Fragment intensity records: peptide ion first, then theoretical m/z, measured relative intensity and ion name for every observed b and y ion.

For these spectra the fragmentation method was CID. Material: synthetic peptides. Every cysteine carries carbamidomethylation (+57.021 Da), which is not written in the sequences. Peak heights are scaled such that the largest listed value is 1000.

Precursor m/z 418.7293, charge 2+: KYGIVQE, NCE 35
mz 148.0604; int 340; label y(1)
mz 276.1190; int 370; label y(2)
mz 281.1734; int 20; label b(5) 2+
mz 292.1656; int 150; label b(2)
mz 345.2027; int 350; label b(6) 2+
mz 349.1870; int 30; label b(3)
mz 375.1874; int 460; label y(3)
mz 462.2711; int 550; label b(4)
mz 488.2715; int 30; label y(4)
mz 545.2930; int 130; label y(5)
mz 561.3395; int 750; label b(5)
mz 689.3981; int 1000; label b(6)
mz 708.3563; int 30; label y(6)

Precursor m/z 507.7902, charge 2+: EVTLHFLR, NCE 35
mz 286.6688; int 273; label y(4) 2+
mz 288.2030; int 182; label y(2)
mz 330.1660; int 91; label b(3)
mz 393.7347; int 909; label y(6) 2+
mz 435.2714; int 636; label y(3)
mz 443.2500; int 182; label b(4)
mz 572.3303; int 1000; label y(4)
mz 580.3090; int 182; label b(5)
mz 685.4144; int 273; label y(5)
mz 786.4621; int 727; label y(6)

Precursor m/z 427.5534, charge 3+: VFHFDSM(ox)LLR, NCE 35
mz 175.1190; int 90; label y(1)
mz 201.1472; int 67; label y(3) 2+
mz 247.1441; int 45; label b(2)
mz 266.1393; int 22; label b(4) 2+
mz 274.6649; int 146; label y(4) 2+
mz 288.2030; int 449; label y(2)
mz 318.1809; int 225; label y(5) 2+
mz 323.6528; int 90; label b(5) 2+
mz 367.1689; int 67; label b(6) 2+
mz 375.6944; int 34; label y(6) 2+
mz 384.2030; int 90; label b(3)
mz 401.2871; int 1000; label y(3)
mz 440.6866; int 247; label b(7) 2+
mz 449.2286; int 56; label y(7) 2+
mz 497.2286; int 135; label b(8) 2+
mz 517.7581; int 202; label y(8) 2+
mz 531.2714; int 22; label b(4)
mz 548.3225; int 124; label y(4)
mz 591.2922; int 461; label y(9) 2+
mz 635.3545; int 79; label y(5)
mz 646.2984; int 202; label b(5)
mz 733.3304; int 101; label b(6)
mz 880.3658; int 67; label b(7)
mz 897.4499; int 11; label y(7)
mz 993.4499; int 22; label b(8)

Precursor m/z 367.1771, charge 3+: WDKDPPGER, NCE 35
mz 175.1190; int 50; label y(1)
mz 229.6215; int 250; label y(4) 2+
mz 273.1214; int 150; label b(4) 2+
mz 278.1479; int 860; label y(5) 2+
mz 302.1135; int 30; label b(2)
mz 304.1616; int 60; label y(2)
mz 321.6477; int 140; label b(5) 2+
mz 335.6614; int 70; label y(6) 2+
mz 361.1830; int 1000; label y(3)
mz 398.6848; int 10; label b(7) 2+
mz 399.7089; int 100; label y(7) 2+
mz 430.2085; int 20; label b(3)
mz 457.2223; int 460; label y(8) 2+
mz 458.2358; int 930; label y(4)
mz 463.2061; int 50; label b(8) 2+
mz 545.2354; int 200; label b(4)
mz 555.2885; int 270; label y(5)
mz 642.2882; int 80; label b(5)
mz 670.3155; int 30; label y(6)

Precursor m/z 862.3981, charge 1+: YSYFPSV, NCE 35
mz 251.1026; int 10; label b(2)
mz 302.1711; int 1000; label y(3)
mz 414.1660; int 330; label b(3)
mz 449.2395; int 430; label y(4)
mz 561.2344; int 780; label b(4)
mz 612.3028; int 130; label y(5)
mz 658.2871; int 250; label b(5)
mz 745.3192; int 170; label b(6)

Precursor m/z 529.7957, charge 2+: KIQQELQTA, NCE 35
mz 191.1026; int 200; label y(2)
mz 242.1863; int 80; label b(2)
mz 319.1612; int 110; label y(3)
mz 370.2449; int 100; label b(3)
mz 370.7187; int 30; label b(6) 2+
mz 432.2453; int 70; label y(4)
mz 434.7480; int 80; label b(7) 2+
mz 485.2718; int 1000; label b(8) 2+
mz 498.3035; int 170; label b(4)
mz 561.2878; int 40; label y(5)
mz 627.3461; int 130; label b(5)
mz 689.3464; int 80; label y(6)
mz 740.4301; int 280; label b(6)
mz 817.4050; int 50; label y(7)
mz 868.4887; int 660; label b(7)
mz 930.4891; int 40; label y(8)

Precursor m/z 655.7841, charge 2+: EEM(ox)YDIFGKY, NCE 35
mz 259.0925; int 20; label b(2)
mz 310.1761; int 80; label y(2)
mz 367.1976; int 420; label y(3)
mz 406.1279; int 30; label b(3)
mz 514.2660; int 1000; label y(4)
mz 526.7415; int 90; label y(8) 2+
mz 565.2471; int 40; label b(9) 2+
mz 591.2628; int 20; label y(9) 2+
mz 627.3501; int 170; label y(5)
mz 684.2181; int 20; label b(5)
mz 742.3770; int 200; label y(6)
mz 797.3022; int 100; label b(6)
mz 905.4404; int 160; label y(7)
mz 944.3706; int 100; label b(7)
mz 1001.3921; int 40; label b(8)
mz 1052.4757; int 60; label y(8)
mz 1129.4871; int 30; label b(9)

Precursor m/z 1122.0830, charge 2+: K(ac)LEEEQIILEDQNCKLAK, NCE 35
mz 413.2395; int 60; label b(3)
mz 459.3289; int 60; label y(4)
mz 542.2820; int 70; label b(4)
mz 553.2690; int 10; label y(9) 2+
mz 569.8214; int 20; label b(9) 2+
mz 609.8110; int 10; label y(10) 2+
mz 619.3596; int 70; label y(5)
mz 634.3427; int 10; label b(10) 2+
mz 671.3246; int 80; label b(5)
mz 722.8951; int 20; label y(12) 2+
mz 733.4025; int 90; label y(6)
mz 799.3832; int 120; label b(6)
mz 851.4456; int 40; label y(14) 2+
mz 861.4611; int 380; label y(7)
mz 892.9222; int 20; label b(14) 2+
mz 912.4673; int 430; label b(7)
mz 915.9669; int 120; label y(15) 2+
mz 956.9697; int 50; label b(15) 2+
mz 976.4880; int 560; label y(8)
mz 980.4882; int 180; label y(16) 2+
mz 1013.5117; int 30; label b(16) 2+
mz 1025.5514; int 420; label b(8)
mz 1037.0303; int 20; label y(17) 2+
mz 1049.0303; int 50; label b(17) 2+
mz 1105.5306; int 640; label y(9)
mz 1138.6354; int 130; label b(9)
mz 1218.6147; int 1000; label y(10)
mz 1267.6780; int 120; label b(10)
mz 1331.6987; int 890; label y(11)
mz 1382.7050; int 160; label b(11)
mz 1444.7828; int 320; label y(12)
mz 1510.7635; int 20; label b(12)
mz 1572.8414; int 180; label y(13)
mz 1624.8065; int 30; label b(13)
mz 1701.8840; int 140; label y(14)
mz 1784.8372; int 20; label b(14)
mz 1830.9266; int 30; label y(15)
mz 1912.9321; int 40; label b(15)
mz 1959.9692; int 30; label y(16)

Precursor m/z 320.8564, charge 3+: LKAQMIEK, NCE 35
mz 147.1128; int 100; label y(1)
mz 157.1153; int 10; label b(3) 2+
mz 195.1234; int 70; label y(3) 2+
mz 221.1446; int 30; label b(4) 2+
mz 242.1863; int 70; label b(2)
mz 260.6436; int 80; label y(4) 2+
mz 276.1554; int 240; label y(2)
mz 286.6649; int 120; label b(5) 2+
mz 313.2234; int 60; label b(3)
mz 343.2069; int 60; label b(6) 2+
mz 360.1915; int 240; label y(6) 2+
mz 389.2395; int 540; label y(3)
mz 407.7282; int 40; label b(7) 2+
mz 424.2390; int 1000; label y(7) 2+
mz 441.2820; int 100; label b(4)
mz 520.2800; int 190; label y(4)
mz 572.3225; int 100; label b(5)

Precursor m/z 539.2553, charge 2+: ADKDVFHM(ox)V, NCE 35
mz 187.0713; int 42; label b(2)
mz 215.6003; int 146; label b(4) 2+
mz 265.1216; int 292; label y(2)
mz 315.1663; int 62; label b(3)
mz 338.6687; int 62; label b(6) 2+
mz 402.1806; int 438; label y(3)
mz 407.1981; int 188; label b(7) 2+
mz 430.1932; int 333; label b(4)
mz 446.2233; int 1000; label y(7) 2+
mz 480.7158; int 979; label b(8) 2+
mz 503.7368; int 167; label y(8) 2+
mz 529.2617; int 917; label b(5)
mz 549.2490; int 354; label y(4)
mz 648.3174; int 333; label y(5)
mz 676.3301; int 271; label b(6)
mz 763.3444; int 542; label y(6)
mz 813.3890; int 500; label b(7)
mz 891.4393; int 83; label y(7)
mz 960.4244; int 104; label b(8)

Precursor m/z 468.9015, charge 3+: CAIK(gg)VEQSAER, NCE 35
mz 175.1190; int 70; label y(1)
mz 232.0750; int 120; label b(2)
mz 294.1521; int 20; label b(4) 2+
mz 295.6483; int 30; label y(5) 2+
mz 304.1616; int 60; label y(2)
mz 343.6863; int 160; label b(5) 2+
mz 345.1591; int 170; label b(3)
mz 360.1696; int 60; label y(6) 2+
mz 375.1987; int 190; label y(3)
mz 408.2076; int 190; label b(6) 2+
mz 409.7038; int 90; label y(7) 2+
mz 462.2307; int 1000; label y(4)
mz 515.7529; int 70; label b(8) 2+
mz 530.7727; int 300; label y(8) 2+
mz 551.2715; int 20; label b(9) 2+
mz 587.2970; int 460; label b(4)
mz 590.2892; int 400; label y(5)
mz 615.7928; int 20; label b(10) 2+
mz 622.8333; int 50; label y(10) 2+
mz 686.3654; int 110; label b(5)
mz 719.3318; int 100; label y(6)
mz 815.4080; int 50; label b(6)
mz 818.4003; int 30; label y(7)